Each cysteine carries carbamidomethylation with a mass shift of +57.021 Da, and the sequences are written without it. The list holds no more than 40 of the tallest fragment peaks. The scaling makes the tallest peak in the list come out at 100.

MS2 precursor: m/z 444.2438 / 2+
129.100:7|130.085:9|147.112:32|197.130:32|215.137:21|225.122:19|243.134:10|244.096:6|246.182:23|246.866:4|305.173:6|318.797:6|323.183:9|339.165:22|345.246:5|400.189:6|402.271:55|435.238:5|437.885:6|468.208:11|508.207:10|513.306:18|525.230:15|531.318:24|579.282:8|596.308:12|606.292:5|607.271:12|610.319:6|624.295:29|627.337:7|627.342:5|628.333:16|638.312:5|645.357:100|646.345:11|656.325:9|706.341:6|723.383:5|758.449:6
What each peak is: 147.112 = y1 | 246.182 = y2 | 345.246 = y3 | 402.271 = y4 | 531.318 = y5 | 645.357 = y6 | 323.183 = y6^2+ | 758.449 = y7 | 243.134 = b2 | 130.085 = y1-17 | 513.306 = y5-18 | 627.342 = y6-18 | 628.333 = y6-17 | 225.122 = b2-18 | 339.165 = b3-18 | 468.208 = b4-18 | 525.230 = b5-18 | 624.295 = b6-18 | 215.137 = a2 | 435.238 = precursor-18^2+
Sequence: ELNEGVVK - 0.99
Precursor error: -3.3 ppm
Share of listed intensity explained: 72%
Backbone bonds with an ion: 7 of 7
Order not shown by the fragments: none

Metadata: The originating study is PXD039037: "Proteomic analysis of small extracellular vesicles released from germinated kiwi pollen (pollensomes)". Organism: Actinidia chinensis. Sample conditions: material: extracellular vesicles from pollen; treatment: germinated pollen; medium: germination medium (10% sucrose, boric acid, calcium nitrate). Proteins were subjected to digestion with trypsin. The data come from TripleTOF 6600.